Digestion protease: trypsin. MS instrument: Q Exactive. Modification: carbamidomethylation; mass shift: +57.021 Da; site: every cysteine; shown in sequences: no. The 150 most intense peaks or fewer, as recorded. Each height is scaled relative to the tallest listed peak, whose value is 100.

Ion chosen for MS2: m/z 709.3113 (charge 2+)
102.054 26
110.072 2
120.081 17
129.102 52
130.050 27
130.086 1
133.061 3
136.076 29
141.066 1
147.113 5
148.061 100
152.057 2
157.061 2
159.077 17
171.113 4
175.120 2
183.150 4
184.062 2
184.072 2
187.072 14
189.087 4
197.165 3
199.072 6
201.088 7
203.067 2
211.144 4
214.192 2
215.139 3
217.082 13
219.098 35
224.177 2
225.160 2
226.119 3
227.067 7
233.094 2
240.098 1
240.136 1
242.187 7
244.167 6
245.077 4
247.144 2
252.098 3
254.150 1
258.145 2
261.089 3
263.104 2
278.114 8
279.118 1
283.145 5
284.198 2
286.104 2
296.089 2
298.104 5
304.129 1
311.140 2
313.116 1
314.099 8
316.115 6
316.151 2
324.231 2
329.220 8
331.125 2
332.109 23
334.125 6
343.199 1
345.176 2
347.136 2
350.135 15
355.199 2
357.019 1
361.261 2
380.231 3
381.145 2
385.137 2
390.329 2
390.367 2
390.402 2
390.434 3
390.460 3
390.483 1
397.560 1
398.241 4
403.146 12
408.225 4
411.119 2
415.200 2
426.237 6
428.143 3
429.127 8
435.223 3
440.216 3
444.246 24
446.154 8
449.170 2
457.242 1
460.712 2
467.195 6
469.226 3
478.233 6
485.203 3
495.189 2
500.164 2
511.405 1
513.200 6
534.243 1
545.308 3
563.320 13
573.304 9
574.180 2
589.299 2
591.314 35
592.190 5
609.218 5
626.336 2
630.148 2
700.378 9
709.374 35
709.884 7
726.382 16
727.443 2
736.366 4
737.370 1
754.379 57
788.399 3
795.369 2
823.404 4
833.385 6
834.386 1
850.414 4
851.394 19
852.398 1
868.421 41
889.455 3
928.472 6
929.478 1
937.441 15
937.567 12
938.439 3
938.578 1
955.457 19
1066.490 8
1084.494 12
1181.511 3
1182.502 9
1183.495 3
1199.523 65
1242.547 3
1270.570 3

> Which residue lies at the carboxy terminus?
Glutamate [E].

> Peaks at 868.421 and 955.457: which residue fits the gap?
The peaks are 87.036 apart, matching serine (S) with residue mass 87.032.

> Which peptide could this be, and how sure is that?
KLSDFYNSEDAE [0.99]

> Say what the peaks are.
y1+ (148.061); y2+ (219.098); y3+ (334.125); b2+ (242.187); b3+ (329.220); b4+ (444.246); b5+ (591.314); b6+ (754.379); b7+ (868.421); b8+ (955.457); b8++ (478.233); b9+ (1084.494); b10+ (1199.523); b11+ (1270.570); y1-H2O+ (130.050); y2-H2O+ (201.088); y3-H2O+ (316.115); b2-H2O+ (224.177); b2-NH3+ (225.160); b4-H2O+ (426.237); b5-H2O+ (573.304); b6-H2O+ (736.366); b7-H2O+ (850.414); b7-NH3+ (851.394); b8-H2O+ (937.441); b8-H2O++ (469.226); b9-H2O+ (1066.490); b9-NH3++ (534.243); b10-H2O+ (1181.511); b10-NH3+ (1182.502); a2+ (214.192); a5+ (563.320); a6+ (726.382); int. DA-CO (159.077); int. DA (187.072); int. SE-CO (189.087); int. SE-H2O (199.072); int. SD (203.067); int. SE (217.082); int. ED-H2O (227.067); int. ED (245.077); int. DF (263.104); int. YN (278.114); int. FY-CO (283.145); int. FY (311.140); int. NSE-H2O (313.116); int. SED-H2O (314.099); int. LSD (316.151); int. NSE (331.125); int. SED (332.109); int. SDF (350.135); int. SEDA (403.146); int. NSED (446.154); int. SDFY (513.200); E immonium (102.054); F immonium (120.081); Y immonium (136.076); int. YN 13C (279.118); b6-H2O+ 13C (737.370); b7-NH3+ 13C (852.398); b8-H2O+ 13C (938.439); b10-NH3+ 13C (1183.495)

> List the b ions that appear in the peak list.
b2, b3, b4, b5, b6, b7, b8, b9, b10 and b11.